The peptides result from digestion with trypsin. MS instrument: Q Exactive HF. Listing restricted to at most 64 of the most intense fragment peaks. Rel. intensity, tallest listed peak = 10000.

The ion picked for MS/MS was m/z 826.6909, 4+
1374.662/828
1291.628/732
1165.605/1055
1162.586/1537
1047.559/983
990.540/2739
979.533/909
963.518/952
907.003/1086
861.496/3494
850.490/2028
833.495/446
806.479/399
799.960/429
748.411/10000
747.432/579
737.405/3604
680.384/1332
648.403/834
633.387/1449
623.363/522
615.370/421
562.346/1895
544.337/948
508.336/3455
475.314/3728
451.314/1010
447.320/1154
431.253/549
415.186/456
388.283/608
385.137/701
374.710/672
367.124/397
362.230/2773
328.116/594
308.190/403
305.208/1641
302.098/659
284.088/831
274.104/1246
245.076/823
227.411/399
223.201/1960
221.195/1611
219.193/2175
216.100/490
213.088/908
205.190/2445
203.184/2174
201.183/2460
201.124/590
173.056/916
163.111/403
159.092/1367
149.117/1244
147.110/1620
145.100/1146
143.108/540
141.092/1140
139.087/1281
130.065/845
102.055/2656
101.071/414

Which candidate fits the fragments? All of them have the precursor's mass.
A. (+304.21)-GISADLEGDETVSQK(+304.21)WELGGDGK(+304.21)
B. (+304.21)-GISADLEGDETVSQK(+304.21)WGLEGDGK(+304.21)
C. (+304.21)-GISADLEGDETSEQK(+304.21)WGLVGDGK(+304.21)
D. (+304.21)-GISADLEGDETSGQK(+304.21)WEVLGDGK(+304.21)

A. Matches (b and y ions) = 19 for A, 17 for B, 14 for C and 14 for D.

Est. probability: 0.99
Annotation: 101.07 is immonium Q; 102.06 is immonium E; 159.09 is immonium W; 173.06 is internal GD; 201.12 is internal IS; 245.08 is internal DE; 274.10 is internal SAD; 284.09 is internal EGD-18; 302.10 is internal EGD; 362.23 is b1; 447.32 is a2; 451.31 is y1; 475.31 is b2; 508.34 is y2; 544.34 is b3-18; 562.35 is b3; 615.37 is b4-18; 623.36 is y3; 633.39 is b4; 680.38 is y4; 737.41 is y5; 748.41 is b5; 833.50 is a6; 850.49 is y6; 861.50 is b6; 907.00 is y11^2; 979.53 is y7; 990.54 is b7; 1047.56 is b8; 1162.59 is b9; 1165.61 is y8; 1291.63 is b10; 1374.66 is b11-18